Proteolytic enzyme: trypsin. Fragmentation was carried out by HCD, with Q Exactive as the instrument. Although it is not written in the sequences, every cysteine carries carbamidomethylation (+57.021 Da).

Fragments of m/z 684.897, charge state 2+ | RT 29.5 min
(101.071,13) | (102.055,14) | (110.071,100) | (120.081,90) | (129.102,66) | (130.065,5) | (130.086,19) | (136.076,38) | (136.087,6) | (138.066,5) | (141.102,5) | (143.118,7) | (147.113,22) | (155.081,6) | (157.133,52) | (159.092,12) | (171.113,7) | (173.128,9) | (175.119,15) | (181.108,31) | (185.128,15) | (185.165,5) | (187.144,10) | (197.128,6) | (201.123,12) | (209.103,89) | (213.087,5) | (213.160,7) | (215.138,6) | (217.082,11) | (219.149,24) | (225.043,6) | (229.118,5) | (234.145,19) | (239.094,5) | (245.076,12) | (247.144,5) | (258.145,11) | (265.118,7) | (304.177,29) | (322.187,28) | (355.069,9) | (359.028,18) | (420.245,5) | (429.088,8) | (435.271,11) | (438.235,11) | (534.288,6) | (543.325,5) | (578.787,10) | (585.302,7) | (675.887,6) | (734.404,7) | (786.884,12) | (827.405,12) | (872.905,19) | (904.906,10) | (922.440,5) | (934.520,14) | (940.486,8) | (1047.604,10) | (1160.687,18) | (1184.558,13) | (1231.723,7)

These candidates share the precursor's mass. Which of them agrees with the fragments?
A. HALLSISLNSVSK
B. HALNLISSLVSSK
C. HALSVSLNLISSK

Option A.

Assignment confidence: very strong, 99%
Annotated peaks:
imm H: 110.071
y1-H2O+: 129.102
y1-NH3+: 130.086
y1+: 147.113
a2+: 181.108
b2+: 209.103
y2+: 234.145
b3-H2O+: 304.177
b3+: 322.187
y4+: 420.245
b4+: 435.271
y5+: 534.288
precursor-H2O++: 675.887
y7+: 734.404
y9+: 934.520
y10+: 1047.604
y11+: 1160.687
y12+: 1231.723